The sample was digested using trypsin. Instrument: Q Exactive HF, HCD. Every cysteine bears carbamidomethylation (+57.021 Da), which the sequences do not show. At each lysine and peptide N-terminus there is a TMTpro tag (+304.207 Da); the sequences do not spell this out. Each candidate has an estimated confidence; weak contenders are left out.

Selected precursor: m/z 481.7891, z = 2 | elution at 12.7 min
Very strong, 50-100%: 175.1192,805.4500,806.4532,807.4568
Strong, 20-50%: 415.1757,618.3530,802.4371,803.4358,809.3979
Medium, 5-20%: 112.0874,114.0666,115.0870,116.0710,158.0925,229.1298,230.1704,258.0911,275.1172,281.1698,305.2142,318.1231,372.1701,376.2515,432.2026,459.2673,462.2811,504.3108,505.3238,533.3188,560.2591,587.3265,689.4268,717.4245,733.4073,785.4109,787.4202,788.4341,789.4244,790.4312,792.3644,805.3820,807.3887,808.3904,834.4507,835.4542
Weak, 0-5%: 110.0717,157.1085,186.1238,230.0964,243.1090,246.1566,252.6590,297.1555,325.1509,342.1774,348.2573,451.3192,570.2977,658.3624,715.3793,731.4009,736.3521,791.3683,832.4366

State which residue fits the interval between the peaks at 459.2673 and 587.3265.
gap=128.0592; residue=glutamine (Q); residue mass=128.0586

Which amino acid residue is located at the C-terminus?
Arginine, symbol R.

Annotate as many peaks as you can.
mz,ion
175.12,y1 +R
246.16,y2 +A
459.27,y5 +GGV
587.33,y6 +Q
376.25,b1 +A
504.31,b2 +Q
618.35,b4 +GG
717.42,b5 +V
157.11,y1-H2O
158.09,y1-NH3
229.13,y2-NH3
570.30,y6-NH3
348.26,a1
689.43,a5
243.11,internal-QGG
342.18,internal-QGGV
112.09,imm. R-NH3
305.21,whole tag

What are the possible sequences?
1) AQGGVAR	very high

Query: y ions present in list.
y1, y2, y5 and y6.

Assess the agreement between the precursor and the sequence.
The theoretical m/z is 481.7888, which gives an error of +0.7 ppm.

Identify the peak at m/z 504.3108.
The identity of the m/z 504.3108 peak is b2: the first 2 residues (AQ), charge 1+.